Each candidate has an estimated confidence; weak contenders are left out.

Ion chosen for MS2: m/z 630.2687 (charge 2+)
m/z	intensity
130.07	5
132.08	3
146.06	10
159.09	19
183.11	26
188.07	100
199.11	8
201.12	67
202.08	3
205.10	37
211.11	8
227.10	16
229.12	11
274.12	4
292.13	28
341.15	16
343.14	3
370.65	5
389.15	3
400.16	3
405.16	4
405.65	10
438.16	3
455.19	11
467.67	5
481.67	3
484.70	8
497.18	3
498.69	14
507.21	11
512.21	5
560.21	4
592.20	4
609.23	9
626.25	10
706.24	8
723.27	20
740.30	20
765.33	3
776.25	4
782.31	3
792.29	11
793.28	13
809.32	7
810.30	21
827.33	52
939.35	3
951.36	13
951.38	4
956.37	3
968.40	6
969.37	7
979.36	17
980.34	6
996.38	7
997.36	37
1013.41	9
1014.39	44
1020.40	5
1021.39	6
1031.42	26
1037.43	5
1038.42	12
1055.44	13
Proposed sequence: EVPENNGNNSW (prob. 0.90)
Modifications: none
Mass error: +1.1 ppm
Share of listed intensity explained: 40%
Bonds covered: 3 of 10
Protein match: Inner centromere protein (INCENP, Q9NQS7)
Location: 391-401
Neutral mass: 1258.523 Da
Stretches of unproven order: E1-V2, P3-N9
Fragment assignments: imm. W 159.09 | a2 201.12 | y1 205.10 | b2-H2O 211.11 | b2 229.12 | y2-H2O 274.12 | y2 292.13 | internal PEN 341.15 | y3-NH3 389.15 | internal NNGN 400.16 | internal PENN 455.19 | internal PENNG 512.21 | y5-NH3 560.21 | internal PENNGN 626.25 | b9-NH3 951.38 | b9 968.40 | y9-H2O 1013.41 | y9-NH3 1014.39 | y9 1031.42 | b10-H2O 1037.43 | b10-NH3 1038.42 | b10 1055.44

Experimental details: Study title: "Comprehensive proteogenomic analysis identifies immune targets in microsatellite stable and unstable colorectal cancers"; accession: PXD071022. The biological material was derived from Homo sapiens. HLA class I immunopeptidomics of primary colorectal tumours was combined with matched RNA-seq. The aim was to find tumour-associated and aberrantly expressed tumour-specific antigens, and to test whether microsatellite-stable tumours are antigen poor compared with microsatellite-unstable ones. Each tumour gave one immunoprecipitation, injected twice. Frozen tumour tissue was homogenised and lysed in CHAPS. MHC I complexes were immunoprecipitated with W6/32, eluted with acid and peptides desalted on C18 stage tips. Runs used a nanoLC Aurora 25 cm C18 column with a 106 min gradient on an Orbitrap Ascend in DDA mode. Conditions of this sample: material: primary tumor tissue (large intestine); clinical group: colorectal adenocarcinoma; extract: HLA class I peptides (W6/32 immunoprecipitation). Peptides analyzed as is, no protease digest. Mass spectrometer used: Orbitrap Ascend.